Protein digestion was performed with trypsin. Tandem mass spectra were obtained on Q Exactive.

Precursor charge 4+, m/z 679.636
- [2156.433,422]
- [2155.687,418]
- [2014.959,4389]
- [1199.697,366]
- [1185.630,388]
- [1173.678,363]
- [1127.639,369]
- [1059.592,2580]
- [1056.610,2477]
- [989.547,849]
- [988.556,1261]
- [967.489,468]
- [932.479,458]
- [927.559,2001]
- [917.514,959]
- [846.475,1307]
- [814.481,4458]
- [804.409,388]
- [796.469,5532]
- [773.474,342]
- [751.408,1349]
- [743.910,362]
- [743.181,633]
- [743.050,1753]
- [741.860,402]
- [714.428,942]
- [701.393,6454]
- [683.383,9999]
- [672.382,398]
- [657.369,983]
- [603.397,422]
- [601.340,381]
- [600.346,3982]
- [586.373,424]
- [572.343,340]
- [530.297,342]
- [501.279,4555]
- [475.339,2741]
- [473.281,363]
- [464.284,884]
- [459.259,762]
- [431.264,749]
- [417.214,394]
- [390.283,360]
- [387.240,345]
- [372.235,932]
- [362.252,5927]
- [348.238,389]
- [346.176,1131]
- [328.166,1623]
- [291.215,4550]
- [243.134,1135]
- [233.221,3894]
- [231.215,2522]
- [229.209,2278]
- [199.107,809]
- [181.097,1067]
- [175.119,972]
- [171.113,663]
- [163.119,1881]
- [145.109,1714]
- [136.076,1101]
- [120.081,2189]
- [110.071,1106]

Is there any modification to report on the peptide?
Yes. Modification(s): an iTRAQ 4-plex tag on the N-terminus and an iTRAQ 4-plex tag on K24.

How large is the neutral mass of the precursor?
2714.515 Da [(m/z − 1.00728) × 4].

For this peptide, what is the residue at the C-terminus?
Lysine, i.e. K.

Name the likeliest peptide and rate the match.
{"[+144.1021]-VGAEVTILEAAPTFLAAADQQIAK[+144.1021]": 0.99}

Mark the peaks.
120.08 = imm F, 145.11 = whole tag, 171.11 = int PT-CO, 181.10 = int PT-H2O, 199.11 = int PT, 243.13 = int LE, 291.22 = y1, 328.17 = int PTF-H2O, 346.18 = int PTF, 362.25 = y2, 372.24 = b3, 417.21 = int APTF, 459.26 = y7^2, 473.28 = a4, 475.34 = y3, 501.28 = b4, 530.30 = y9^2, 586.37 = y4-NH3, 600.35 = b5, 603.40 = y4, 683.38 = b6-H2O, 701.39 = b6, 714.43 = y5-NH3, 796.47 = b7-H2O, 814.48 = b7, 846.48 = y6, 917.51 = y7, 927.56 = b8, 988.56 = y8, 1056.61 = b9, 1059.59 = y9, 1127.64 = b10

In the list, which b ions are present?
b3, b4, b5, b6, b7, b8, b9 and b10.